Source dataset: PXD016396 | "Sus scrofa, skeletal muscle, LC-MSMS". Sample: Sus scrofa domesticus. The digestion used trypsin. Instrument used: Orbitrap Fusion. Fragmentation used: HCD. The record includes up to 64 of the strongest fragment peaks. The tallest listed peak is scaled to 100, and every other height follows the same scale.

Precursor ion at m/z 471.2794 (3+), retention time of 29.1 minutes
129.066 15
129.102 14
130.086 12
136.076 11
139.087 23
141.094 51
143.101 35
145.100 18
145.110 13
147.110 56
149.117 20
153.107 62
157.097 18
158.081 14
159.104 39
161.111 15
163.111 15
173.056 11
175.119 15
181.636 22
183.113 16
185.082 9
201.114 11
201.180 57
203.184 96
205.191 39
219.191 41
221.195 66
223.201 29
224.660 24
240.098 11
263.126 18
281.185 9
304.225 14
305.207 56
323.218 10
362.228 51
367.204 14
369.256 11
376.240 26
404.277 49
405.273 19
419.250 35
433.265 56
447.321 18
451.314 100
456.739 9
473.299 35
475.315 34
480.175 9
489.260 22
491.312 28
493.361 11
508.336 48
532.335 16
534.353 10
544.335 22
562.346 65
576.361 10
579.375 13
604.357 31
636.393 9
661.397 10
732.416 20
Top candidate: (itraq8)-VSAVN(deam)GAGK(itraq8)
Confidence in the match: probable
Modified residues: an iTRAQ 8-plex tag on the N-terminus, deamidation on N5 and an iTRAQ 8-plex tag on K9
Formula: C47[13C]14H106N16[15N]2O19
Theoretical neutral mass: 1410.8292 Da
Mass error: -9.1 ppm
Bond coverage: 7 of 8
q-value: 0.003
Neutral mass: 1410.816 Da
Ion assignments:
m/z 305.207: cleaved tag
m/z 404.277: b1
m/z 451.314: y1
m/z 473.299: b2-H2O
m/z 491.312: b2
m/z 508.336: y2
m/z 534.353: a3
m/z 544.335: b3-H2O
m/z 562.346: b3
m/z 579.375: y3
m/z 636.393: y4